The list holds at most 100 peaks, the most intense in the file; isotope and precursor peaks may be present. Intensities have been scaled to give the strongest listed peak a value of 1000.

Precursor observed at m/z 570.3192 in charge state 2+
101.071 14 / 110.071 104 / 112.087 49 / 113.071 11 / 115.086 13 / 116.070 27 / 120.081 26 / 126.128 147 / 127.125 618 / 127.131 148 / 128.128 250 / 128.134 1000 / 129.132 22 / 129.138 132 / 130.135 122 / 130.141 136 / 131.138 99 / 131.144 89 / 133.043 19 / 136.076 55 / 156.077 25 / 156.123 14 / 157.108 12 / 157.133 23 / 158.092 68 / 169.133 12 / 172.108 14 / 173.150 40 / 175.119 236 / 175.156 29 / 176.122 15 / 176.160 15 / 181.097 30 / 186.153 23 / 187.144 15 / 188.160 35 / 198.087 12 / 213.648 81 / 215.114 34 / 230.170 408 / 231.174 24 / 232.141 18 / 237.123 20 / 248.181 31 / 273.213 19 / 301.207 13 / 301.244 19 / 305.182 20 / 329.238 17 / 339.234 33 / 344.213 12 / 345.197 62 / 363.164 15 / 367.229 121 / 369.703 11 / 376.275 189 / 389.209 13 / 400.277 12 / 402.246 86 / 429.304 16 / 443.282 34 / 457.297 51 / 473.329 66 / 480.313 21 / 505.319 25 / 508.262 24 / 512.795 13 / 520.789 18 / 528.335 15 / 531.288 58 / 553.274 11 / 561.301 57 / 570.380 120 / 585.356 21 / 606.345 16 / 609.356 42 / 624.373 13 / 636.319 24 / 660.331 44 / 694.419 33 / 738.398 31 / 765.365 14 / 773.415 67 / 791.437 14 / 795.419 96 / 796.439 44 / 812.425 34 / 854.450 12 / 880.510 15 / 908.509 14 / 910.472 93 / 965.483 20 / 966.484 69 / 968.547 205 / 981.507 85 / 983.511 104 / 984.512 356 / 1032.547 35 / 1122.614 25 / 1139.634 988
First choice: (+229.16)-HIEEGLGR (good, 90%)
Modifications: a TMT 6/10/11-plex tag on the N-terminus
Error: -5.2 ppm
Matched intensity: 67%
Bonds covered: 7 of 7
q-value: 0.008
Neutral mass: 1138.624 Da
Residues whose order the peaks leave open: none
Assigned peaks: 175.12 (y1), 232.14 (y2), 402.25 (y4), 531.29 (y5), 660.33 (y6), 773.42 (y7), 367.23 (b1), 480.31 (b2), 609.36 (b3), 738.40 (b4), 369.70 (b4 2+), 795.42 (b5), 908.51 (b6), 157.11 (y1-H2O), 158.09 (y1-NH3), 215.11 (y2-NH3), 389.21 (b5-H2O 2+), 339.23 (a1), 880.51 (a6), 1139.63 (precursor), 110.07 (immonium H), 112.09 (immonium R-NH3), 230.17 (whole tag), 126.13 (reporter ion), 127.13 (reporter ion), 127.13 (reporter ion), 128.13 (reporter ion), 128.13 (reporter ion), 129.13 (reporter ion), 129.14 (reporter ion), 130.14 (reporter ion), 130.14 (reporter ion), 131.14 (reporter ion), 131.14 (reporter ion), 176.12 (y1 13C), 231.17 (whole tag 13C)

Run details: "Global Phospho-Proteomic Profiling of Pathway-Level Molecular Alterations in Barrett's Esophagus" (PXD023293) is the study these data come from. Sample: Homo sapiens. Conditions of this sample: material: esophageal biopsy; multiplexed: Barrett's esophagus, paired adjacent normal and non-Barrett's control biopsies. Enzymatic digestion was performed using trypsin. Run on Q Exactive HF-X. Multiply charged fragments may be listed at their singly charged m/z, since the data were charge-deconvoluted.